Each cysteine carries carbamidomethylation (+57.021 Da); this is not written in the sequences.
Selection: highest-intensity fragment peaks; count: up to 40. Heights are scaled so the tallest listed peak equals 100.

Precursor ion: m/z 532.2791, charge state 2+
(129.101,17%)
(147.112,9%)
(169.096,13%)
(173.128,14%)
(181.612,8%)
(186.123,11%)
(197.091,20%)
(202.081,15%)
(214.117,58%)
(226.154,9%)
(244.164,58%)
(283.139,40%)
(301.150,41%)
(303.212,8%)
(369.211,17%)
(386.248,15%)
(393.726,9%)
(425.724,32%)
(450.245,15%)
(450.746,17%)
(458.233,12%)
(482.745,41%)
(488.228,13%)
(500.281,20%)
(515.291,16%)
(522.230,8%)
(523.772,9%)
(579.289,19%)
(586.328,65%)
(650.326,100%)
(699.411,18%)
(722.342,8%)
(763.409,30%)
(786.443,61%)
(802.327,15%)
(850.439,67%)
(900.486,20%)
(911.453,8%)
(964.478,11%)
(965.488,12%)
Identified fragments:
* 129.101 = y(1)-H2O
* 147.112 = y(1)
* 186.123 = a(2)
* 197.091 = b(2)-NH3
* 202.081 = int(NS)
* 214.117 = b(2)
* 283.139 = b(3)-H2O
* 301.150 = b(3)
* 303.212 = y(2)
* 386.248 = y(3)-CH4SO
* 393.726 = y(7)-CH4SO^2
* 425.724 = y(7)^2
* 450.245 = y(3)
* 450.746 = y(8)-CH4SO^2
* 482.745 = y(8)^2
* 500.281 = prec-CH4SO^2
* 515.291 = y(4)-CH4SO
* 579.289 = y(4)
* 586.328 = y(5)-CH4SO
* 650.326 = y(5)
* 699.411 = y(6)-CH4SO
* 763.409 = y(6)
* 786.443 = y(7)-CH4SO
* 850.439 = y(7)
* 900.486 = y(8)-CH4SO
* 964.478 = y(8)
* 965.488 = y(8)+i
Plausible peptides:
  VNSIAEM[+15.9949]RK (high, 99%)
Modifications: oxidation on M7
Monoisotopic mass: 1062.5492 Da
Error: -5.2 ppm
Intensity explained: 80%
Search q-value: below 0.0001

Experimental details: Protease for the digest: trypsin. Which instrument and fragmentation? Orbitrap Fusion Lumos and HCD.